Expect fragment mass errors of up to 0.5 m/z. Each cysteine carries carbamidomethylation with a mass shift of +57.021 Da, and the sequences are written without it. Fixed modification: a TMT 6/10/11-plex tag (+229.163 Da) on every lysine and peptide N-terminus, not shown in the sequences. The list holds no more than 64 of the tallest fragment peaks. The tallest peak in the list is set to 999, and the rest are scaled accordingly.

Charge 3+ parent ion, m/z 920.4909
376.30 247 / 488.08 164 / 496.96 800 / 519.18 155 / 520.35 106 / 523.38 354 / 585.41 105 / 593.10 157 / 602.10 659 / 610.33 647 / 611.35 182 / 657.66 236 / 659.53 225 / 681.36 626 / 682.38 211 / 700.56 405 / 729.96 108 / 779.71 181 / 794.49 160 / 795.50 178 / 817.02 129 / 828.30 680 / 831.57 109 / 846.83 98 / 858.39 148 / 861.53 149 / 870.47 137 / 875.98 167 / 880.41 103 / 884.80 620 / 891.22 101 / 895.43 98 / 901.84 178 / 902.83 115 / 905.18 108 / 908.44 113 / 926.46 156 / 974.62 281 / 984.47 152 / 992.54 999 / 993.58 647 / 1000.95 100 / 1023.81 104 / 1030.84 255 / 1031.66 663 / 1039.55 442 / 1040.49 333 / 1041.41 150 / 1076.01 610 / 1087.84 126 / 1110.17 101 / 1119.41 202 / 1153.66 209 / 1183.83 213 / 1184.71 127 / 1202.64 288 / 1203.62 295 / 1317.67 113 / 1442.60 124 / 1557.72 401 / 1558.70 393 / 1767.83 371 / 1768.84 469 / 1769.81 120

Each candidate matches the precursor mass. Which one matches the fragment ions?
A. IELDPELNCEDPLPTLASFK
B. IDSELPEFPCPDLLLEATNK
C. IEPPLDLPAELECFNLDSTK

A
b and y ions that find a matching peak: 22 for A, 2 for B and 3 for C.

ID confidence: very high, 99%
Annotation:
376.30: y1
496.96: y7^2+
523.38: y2
585.41: b3
602.10: y9^2+
610.33: y3
611.35: y3 isotope
659.53: y10^2+
681.36: y4
700.56: b4
779.71: b11^2+
794.49: y5
828.30: b12^2+
884.80: b13^2+
895.43: y6
908.44: b6-18 or y14-18^2+
926.46: b6
974.62: b15-18^2+ or y7-18
992.54: y7
993.58: y7 isotope
1039.55: b7
1040.49: b7 isotope
1076.01: b17^2+
1110.17: b18-18^2+
1119.41: b18^2+
1153.66: b8
1202.64: y9
1317.67: y10
1442.60: b10
1557.72: b11
1558.70: b11 isotope
1767.83: b13
1768.84: b13 isotope